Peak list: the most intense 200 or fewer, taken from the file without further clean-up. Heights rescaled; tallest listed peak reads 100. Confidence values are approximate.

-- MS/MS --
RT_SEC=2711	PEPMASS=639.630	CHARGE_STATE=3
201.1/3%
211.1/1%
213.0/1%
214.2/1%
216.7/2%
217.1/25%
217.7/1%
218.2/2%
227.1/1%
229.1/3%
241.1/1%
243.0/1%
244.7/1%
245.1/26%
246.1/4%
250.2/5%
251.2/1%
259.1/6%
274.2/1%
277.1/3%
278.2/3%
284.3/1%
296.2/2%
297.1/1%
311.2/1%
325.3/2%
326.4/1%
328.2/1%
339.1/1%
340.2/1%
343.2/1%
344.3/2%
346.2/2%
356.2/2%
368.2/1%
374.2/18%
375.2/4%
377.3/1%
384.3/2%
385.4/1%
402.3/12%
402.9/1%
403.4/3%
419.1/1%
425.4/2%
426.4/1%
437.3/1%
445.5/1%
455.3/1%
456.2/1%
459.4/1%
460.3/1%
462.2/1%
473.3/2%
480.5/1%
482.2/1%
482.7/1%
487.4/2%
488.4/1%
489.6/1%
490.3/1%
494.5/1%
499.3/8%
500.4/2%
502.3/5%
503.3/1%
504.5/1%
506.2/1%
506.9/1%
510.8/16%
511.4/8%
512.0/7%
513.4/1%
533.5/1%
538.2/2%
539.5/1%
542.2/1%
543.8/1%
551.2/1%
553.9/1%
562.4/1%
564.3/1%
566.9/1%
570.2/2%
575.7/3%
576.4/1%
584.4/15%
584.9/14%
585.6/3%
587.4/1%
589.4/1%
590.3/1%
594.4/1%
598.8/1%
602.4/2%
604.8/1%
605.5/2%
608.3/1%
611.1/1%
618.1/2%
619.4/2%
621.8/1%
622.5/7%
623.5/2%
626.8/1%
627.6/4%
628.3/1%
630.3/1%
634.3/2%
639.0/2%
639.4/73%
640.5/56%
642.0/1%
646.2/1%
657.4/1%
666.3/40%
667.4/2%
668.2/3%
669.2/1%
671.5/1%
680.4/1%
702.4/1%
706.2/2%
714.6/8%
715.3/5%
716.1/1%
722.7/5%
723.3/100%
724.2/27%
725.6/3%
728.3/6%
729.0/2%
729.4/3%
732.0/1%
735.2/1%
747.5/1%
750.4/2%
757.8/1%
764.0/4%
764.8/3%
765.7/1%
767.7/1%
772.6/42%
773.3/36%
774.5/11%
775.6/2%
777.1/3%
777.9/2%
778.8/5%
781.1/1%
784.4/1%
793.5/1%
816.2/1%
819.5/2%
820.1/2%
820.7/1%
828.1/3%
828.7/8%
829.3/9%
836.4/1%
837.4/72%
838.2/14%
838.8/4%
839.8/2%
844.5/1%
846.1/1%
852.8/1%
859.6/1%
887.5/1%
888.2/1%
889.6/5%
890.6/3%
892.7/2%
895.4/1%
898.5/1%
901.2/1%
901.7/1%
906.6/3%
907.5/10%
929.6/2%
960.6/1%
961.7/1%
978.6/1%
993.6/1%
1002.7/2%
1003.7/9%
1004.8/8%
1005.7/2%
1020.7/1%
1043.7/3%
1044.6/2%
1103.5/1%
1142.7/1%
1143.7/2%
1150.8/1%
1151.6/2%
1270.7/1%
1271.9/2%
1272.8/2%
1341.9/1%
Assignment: DEEVNYFPSRYDQVR
Est. probability: 99%
Runners-up: none
Formula: C84H121N23O29
Calculated monoisotopic mass: 1915.8701 Da
Explained intensity: 39%
Order not shown by the fragments: D1-E2, P8-D12, Q13-R15
Assigned peaks: a2+ = 217.1; b2+ = 245.1; b3-H2O+ = 356.2; b3+ = 374.2; b3+ iso1 = 375.2; y3+ = 402.3; y4-H2O+ = 499.3; y4-H2O+ iso1 = 500.4; y8++ = 510.8; y9++ = 584.4; y10++ = 666.3; y11++ = 723.3; y12++ = 772.6; y13++ = 837.4

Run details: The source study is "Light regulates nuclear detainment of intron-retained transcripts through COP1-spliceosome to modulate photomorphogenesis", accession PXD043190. Sampled organism(s): Arabidopsis thaliana. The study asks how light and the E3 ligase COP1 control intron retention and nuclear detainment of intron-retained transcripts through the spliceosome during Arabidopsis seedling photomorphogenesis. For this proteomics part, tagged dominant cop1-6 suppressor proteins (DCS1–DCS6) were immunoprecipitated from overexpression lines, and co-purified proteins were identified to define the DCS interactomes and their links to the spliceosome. Sample conditions: genotype: DCS4 overexpression (Flag tag); treatment: immunoprecipitation bait DCS4 (Flag tag). The digesting enzyme was trypsin. Note that the data were acquired on Orbitrap Fusion with HCD fragmentation. Fragment m/z values are accurate only to about 0.5.